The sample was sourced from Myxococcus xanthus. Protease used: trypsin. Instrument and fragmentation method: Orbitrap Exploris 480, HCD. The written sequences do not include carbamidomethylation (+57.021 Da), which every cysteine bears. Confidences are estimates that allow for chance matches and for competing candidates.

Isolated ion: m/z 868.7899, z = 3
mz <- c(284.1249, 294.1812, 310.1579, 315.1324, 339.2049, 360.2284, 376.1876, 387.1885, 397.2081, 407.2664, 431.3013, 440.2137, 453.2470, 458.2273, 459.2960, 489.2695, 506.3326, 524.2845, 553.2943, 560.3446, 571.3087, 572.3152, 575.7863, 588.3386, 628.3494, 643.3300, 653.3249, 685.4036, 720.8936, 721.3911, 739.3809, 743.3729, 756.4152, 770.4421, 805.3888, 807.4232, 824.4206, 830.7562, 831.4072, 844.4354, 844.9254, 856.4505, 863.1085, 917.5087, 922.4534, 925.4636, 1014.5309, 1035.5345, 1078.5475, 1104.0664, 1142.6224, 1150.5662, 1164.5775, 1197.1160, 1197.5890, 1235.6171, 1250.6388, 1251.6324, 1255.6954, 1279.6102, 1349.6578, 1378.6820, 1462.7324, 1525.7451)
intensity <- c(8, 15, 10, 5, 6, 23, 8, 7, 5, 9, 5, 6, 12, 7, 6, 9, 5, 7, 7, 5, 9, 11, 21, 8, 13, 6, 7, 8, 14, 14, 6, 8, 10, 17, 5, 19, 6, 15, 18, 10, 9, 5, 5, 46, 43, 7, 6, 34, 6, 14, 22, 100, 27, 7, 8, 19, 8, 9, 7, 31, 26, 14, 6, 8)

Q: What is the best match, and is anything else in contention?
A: ASVEALKAFPQINAEIDGEDVIFK, probability 0.99

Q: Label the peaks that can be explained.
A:
* 294.1812 = y2
* 407.2664 = y3
* 506.3326 = y4
* 807.4232 = y7
* 922.4534 = y8
* 1035.5345 = y9
* 1164.5775 = y10
* 1235.6171 = y11
* 1349.6578 = y12
* 1462.7324 = y13
* 844.4354 = y15++
* 387.1885 = b4
* 458.2273 = b5
* 571.3087 = b6
* 770.4421 = b8
* 917.5087 = b9
* 1142.6224 = b11
* 1255.6954 = b12
* 628.3494 = b12++
* 720.8936 = b14++
* 440.2137 = b5-H2O
* 553.2943 = b6-H2O
* 863.1085 = prec-NH3+++
* 315.1324 = int(NAE)
* 339.2049 = int(PQI)
* 453.2470 = int(PQIN)
* 524.2845 = int(PQINA)
* 653.3249 = int(PQINAE)
* 721.3911 = b14++ iso1
Likely also present: VLFVEPQTFMNLSGR, charge 2, m/z 869.46; its peaks: b3 360.2284, b4 459.2960, b5 588.3386, y10 1150.5662, y11 1279.6102, y12 1378.6820, y13 1525.7451